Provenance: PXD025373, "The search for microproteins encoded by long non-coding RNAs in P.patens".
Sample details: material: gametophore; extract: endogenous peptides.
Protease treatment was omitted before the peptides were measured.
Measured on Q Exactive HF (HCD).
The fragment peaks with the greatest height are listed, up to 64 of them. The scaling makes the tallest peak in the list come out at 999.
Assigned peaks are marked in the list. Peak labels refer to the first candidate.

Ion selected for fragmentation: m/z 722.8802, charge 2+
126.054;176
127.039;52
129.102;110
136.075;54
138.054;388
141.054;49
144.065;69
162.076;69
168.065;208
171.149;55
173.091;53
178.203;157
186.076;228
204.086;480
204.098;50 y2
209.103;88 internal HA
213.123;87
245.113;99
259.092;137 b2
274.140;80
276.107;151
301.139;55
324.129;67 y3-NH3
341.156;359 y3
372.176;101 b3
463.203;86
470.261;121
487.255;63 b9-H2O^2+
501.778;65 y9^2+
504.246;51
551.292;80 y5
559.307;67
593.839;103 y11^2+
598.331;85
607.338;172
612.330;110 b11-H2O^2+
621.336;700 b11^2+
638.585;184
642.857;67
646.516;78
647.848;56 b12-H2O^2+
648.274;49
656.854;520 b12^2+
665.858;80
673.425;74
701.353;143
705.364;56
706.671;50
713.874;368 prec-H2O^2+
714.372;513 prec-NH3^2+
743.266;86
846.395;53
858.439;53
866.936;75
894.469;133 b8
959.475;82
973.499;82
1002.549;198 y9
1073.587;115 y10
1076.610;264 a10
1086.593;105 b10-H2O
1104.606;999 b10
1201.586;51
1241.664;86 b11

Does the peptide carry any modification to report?
No modifications to list.

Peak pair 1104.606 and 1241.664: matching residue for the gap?
With a residue mass of 137.059, histidine (H) matches the gap of 137.058.

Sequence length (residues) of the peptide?
13 amino acid residues.

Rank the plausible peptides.
EEIAPRPTPIHAN - 0.99